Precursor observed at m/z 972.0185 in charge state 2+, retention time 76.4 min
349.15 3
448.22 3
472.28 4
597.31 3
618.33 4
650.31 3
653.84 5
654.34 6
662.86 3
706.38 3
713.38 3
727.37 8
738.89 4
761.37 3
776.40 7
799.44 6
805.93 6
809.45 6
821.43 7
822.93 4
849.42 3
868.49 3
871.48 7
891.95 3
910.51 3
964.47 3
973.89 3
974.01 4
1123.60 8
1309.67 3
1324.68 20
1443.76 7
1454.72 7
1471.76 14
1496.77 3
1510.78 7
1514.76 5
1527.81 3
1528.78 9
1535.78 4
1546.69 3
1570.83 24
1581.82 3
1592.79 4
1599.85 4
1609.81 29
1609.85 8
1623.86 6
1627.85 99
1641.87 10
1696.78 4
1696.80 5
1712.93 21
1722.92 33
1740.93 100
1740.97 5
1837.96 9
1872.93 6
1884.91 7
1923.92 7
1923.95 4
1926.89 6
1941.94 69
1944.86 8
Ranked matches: {"VIRPDEVTNVNSFVGIPS": 0.99}
Modifications: none
Chemical formula: C86H139N23O28
Calculated mass: 1942.0160 Da
Precursor mass error: +3.3 ppm
Matched intensity: 58%
Bonds covered: 10 of 17
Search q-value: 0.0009
Protein match: Phage protein (A0A6M4B7D8)
Precursor neutral mass: 1942.022 Da
Peptide ends: one end was not made by the enzyme
Stretches of unproven order: V1-V7, N9-V10
Ion assignments: 349.15: int(NSF), 448.22: int(VNSF), 472.28: y5, 653.84: b12-H2O^2, 654.34: b12-NH3^2, 662.86: b12^2, 706.38: y7, 727.37: b13-H2O^2, 809.45: b7, 910.51: b8, 1123.60: b10, 1324.68: b12, 1443.76: a13, 1454.72: b13-NH3, 1471.76: b13, 1570.83: b14, 1599.85: a15, 1609.85: b15-H2O, 1627.85: b15, 1712.93: a16, 1722.92: b16-H2O, 1740.93: b16, 1837.96: b17

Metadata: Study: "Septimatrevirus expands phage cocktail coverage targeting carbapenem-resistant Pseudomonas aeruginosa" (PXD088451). Peptides were produced with trypsin as the protease. The experiment used timsTOF HT as its mass spectrometer.